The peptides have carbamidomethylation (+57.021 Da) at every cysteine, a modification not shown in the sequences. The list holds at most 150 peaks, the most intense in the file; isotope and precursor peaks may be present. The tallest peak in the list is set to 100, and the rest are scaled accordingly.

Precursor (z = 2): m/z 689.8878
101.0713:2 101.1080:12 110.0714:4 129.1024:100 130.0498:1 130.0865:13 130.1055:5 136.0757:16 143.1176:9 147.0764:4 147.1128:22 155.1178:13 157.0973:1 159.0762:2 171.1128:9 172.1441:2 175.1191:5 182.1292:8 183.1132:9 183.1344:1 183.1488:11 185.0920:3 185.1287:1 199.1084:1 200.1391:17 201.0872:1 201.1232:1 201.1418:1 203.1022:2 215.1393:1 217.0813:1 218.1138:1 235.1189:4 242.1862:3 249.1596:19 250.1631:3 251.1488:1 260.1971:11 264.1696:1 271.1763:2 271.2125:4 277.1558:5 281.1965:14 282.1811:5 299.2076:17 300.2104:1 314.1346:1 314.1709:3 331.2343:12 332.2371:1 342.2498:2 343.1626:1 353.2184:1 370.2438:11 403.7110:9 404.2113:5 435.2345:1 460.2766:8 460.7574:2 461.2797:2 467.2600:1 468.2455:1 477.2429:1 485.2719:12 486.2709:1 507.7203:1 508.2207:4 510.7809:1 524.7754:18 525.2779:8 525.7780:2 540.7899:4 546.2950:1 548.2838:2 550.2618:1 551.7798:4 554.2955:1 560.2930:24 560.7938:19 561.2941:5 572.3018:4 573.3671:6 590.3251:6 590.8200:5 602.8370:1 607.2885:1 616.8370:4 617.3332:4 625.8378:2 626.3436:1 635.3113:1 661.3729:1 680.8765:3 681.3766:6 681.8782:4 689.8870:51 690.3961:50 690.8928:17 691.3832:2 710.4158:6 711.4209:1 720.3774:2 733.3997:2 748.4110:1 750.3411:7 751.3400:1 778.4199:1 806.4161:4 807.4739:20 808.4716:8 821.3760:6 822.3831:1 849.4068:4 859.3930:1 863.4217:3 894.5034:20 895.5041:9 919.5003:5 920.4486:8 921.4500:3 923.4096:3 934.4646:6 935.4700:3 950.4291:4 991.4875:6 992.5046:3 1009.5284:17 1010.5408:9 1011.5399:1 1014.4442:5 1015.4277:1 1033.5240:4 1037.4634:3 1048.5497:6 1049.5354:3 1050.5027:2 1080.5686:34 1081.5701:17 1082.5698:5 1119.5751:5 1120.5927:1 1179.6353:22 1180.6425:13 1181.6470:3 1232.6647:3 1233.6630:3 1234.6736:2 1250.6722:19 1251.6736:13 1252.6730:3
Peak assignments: 147.1128 y1, 260.1971 y2, 331.2343 y3, 460.2766 y4, 710.4158 y6, 807.4739 y7, 894.5034 y8, 1009.5284 y9, 1080.5686 y10, 540.7899 y10++, 1179.6353 y11, 590.3251 y11++, 1250.6722 y12, 625.8378 y12++, 200.1391 b2, 299.2076 b3, 370.2438 b4, 485.2719 b5, 572.3018 b6, 806.4161 b8, 403.7110 b8++, 919.5003 b9, 1048.5497 b10, 524.7754 b10++, 1119.5751 b11, 560.2930 b11++, 1232.6647 b12, 616.8370 b12++, 129.1024 y1-H2O, 130.0865 y1-NH3, 242.1862 y2-H2O, 992.5046 y9-NH3, 182.1292 b2-H2O, 183.1132 b2-NH3, 281.1965 b3-H2O, 282.1811 b3-NH3, 353.2184 b4-NH3, 467.2600 b5-H2O, 468.2455 b5-NH3, 554.2955 b6-H2O, 551.7798 b11-NH3++, 101.1080 a1, 172.1441 a2, 271.2125 a3, 342.2498 a4, 778.4199 a8, 680.8765 precursor-H2O++, 681.3766 precursor-NH3++, 689.8870 precursor++, 143.1176 int AV-CO, 157.0973 int SP-CO, 171.1128 int AV, 185.0920 int SP, 185.1287 int AL, 201.0872 int EA, 235.1189 int PH, 251.1488 int HL, 314.1709 int LEA, 435.2345 int SPHL, 477.2429 int PHLE, 548.2838 int PHLEA, 110.0714 H immonium, 130.1055 y1-H2O M+1, 183.1344 b2-H2O M+1, 201.1418 b2 M+1, 300.2104 b3 M+1, 332.2371 y3 M+1, 404.2113 b8++ M+1, 461.2797 y4 M+1, 486.2709 b5 M+1, 525.2779 b10++ M+1, 525.7780 b10++ M+2, 560.7938 b11++ M+1, 561.2941 b11++ M+2, 617.3332 b12++ M+1, 626.3436 y12++ M+1, 681.8782 precursor-NH3++ M+1, 711.4209 y6 M+1, 808.4716 y7 M+1, 895.5041 y8 M+1, 1010.5408 y9 M+1, 1011.5399 y9 M+2, 1081.5701 y10 M+1, 1082.5698 y10 M+2, 1180.6425 y11 M+1, 1181.6470 y11 M+2, 1233.6630 b12 M+1, 1234.6736 b12 M+2, 1251.6736 y12 M+1, 1252.6730 y12 M+2
Proposed peptide: KAVADSPHLEALK
P(correct): 99%
Formula: C61H103N17O19
Monoisotopic mass: 1377.7616 Da
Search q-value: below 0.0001
Species: Myxococcus xanthus
Precursor neutral mass: 1377.761 Da
Residues whose order the peaks leave open: none

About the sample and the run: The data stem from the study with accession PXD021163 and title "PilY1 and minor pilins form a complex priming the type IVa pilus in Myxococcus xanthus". Biological source: Myxococcus xanthus DK 1622. The sample: strain: DK1622 derivative. The protease here was trypsin. The spectra were recorded on Q Exactive.